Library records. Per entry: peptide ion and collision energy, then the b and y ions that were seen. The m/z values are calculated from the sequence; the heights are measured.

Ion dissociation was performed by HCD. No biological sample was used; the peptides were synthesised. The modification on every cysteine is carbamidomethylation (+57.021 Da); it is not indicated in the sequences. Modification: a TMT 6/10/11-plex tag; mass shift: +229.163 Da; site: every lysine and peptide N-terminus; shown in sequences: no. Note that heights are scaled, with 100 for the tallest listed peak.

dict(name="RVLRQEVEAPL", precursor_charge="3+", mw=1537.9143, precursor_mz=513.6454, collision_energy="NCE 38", data={
    229.155: (54, "y2"),
    300.192: (2, "y3"),
    377.766: (2, "b4++"),
    386.271: (2, "b1"),
    441.795: (1, "b5++"),
    506.317: (13, "b6++"),
    555.851: (7, "b7++"),
    620.372: (100, "b8++"),
    655.891: (34, "b9++")
})

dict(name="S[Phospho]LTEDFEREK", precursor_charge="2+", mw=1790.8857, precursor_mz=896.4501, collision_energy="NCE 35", data={
    376.276: (60, "y1"),
    397.169: (9, "b1"),
    469.269: (52, "y5++"),
    505.318: (34, "y2"),
    526.782: (27, "y6++"),
    661.419: (49, "y3"),
    698.370: (14, "y9++"),
    937.530: (100, "y5"),
    1052.557: (23, "y6"),
    1181.600: (15, "y7"),
    1282.648: (23, "y8"),
    1395.732: (15, "y9")
})

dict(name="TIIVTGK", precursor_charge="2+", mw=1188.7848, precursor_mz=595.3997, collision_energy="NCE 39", data={
    331.218: (100, "b1"),
    376.276: (40, "y1"),
    430.294: (7, "y6++"),
    433.297: (47, "y2"),
    444.302: (90, "b2"),
    534.345: (90, "y3"),
    557.386: (85, "b3"),
    633.413: (61, "y4"),
    656.454: (46, "b4"),
    746.497: (43, "y5"),
    757.502: (18, "b5"),
    859.581: (23, "y6")
})

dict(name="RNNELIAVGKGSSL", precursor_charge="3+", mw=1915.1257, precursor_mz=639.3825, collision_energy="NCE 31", data={
    132.102: (3, "y1"),
    219.134: (7, "y2"),
    307.682: (3, "b3++"),
    372.204: (41, "b4++"),
    389.237: (4, "y6++"),
    428.746: (53, "b5++"),
    438.771: (9, "y7++"),
    474.290: (5, "y8++"),
    485.288: (76, "b6++"),
    520.806: (100, "b7++"),
    570.340: (44, "b8++"),
    598.851: (8, "b9++"),
    720.445: (8, "y5"),
    777.467: (77, "y6"),
    849.507: (4, "b12++"),
    856.484: (11, "b5"),
    876.535: (30, "y7"),
    947.572: (41, "y8"),
    969.568: (10, "b6"),
    1040.605: (11, "b7"),
    1060.656: (10, "y9"),
    1173.740: (5, "y10")
})